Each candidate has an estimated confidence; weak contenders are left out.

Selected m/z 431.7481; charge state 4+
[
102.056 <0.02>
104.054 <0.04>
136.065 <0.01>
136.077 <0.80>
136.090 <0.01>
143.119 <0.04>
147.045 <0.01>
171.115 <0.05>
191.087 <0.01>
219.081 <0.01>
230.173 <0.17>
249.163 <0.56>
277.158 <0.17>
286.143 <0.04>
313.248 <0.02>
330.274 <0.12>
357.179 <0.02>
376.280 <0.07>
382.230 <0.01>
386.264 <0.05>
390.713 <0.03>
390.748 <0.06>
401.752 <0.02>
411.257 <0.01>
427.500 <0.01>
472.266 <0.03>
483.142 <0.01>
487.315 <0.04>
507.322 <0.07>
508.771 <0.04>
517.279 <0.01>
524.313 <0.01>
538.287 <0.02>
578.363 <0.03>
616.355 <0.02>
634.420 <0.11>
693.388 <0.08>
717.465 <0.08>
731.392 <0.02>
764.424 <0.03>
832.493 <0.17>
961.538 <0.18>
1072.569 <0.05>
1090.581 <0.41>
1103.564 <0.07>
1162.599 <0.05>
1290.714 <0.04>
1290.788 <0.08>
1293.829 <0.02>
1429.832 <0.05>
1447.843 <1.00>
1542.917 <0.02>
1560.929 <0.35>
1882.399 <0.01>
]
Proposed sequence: YLK[TMT6plex]EEDANRK[TMT6plex]
Probability: 99%
Competing matches: nothing close
Monoisotopic mass: 1722.9670 Da
Bonds covered: 7 of 9
Organism: Mus musculus
Measured neutral mass: 1722.963 Da
Residues the ladder does not order: A7-R9
Fragment annotation: 376.280 (y1) | 717.465 (y4) | 832.493 (y5) | 961.538 (y6) | 1090.581 (y7) | 1447.843 (y8) | 1560.929 (y9) | 277.158 (b2) | 634.420 (b3) | 472.266 (y6-H2O 2+) | 1072.569 (y7-H2O) | 1429.832 (y8-H2O) | 1542.917 (y9-H2O) | 249.163 (a2) | 427.500 (precursor-NH3 4+) | 487.315 (internal K[TMT6plex]E) | 616.355 (internal K[TMT6plex]EE) | 102.056 (immonium E) | 136.077 (immonium Y) | 230.173 (cleaved tag)

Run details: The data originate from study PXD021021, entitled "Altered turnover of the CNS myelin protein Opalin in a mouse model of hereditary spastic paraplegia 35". The sample is from Mus musculus. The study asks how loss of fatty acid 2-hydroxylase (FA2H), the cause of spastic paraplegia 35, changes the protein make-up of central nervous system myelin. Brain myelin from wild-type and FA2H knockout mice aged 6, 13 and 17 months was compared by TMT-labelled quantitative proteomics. Conditions of this sample: material: brain myelin; mixed conditions: wild type and FA2H knockout at 6, 13 and 17 months. Proteins were subjected to digestion with trypsin. The data come from LTQ Orbitrap Velos. The peak lists were processed by MaxQuant, which moves fragments of known charge to their 1+ m/z.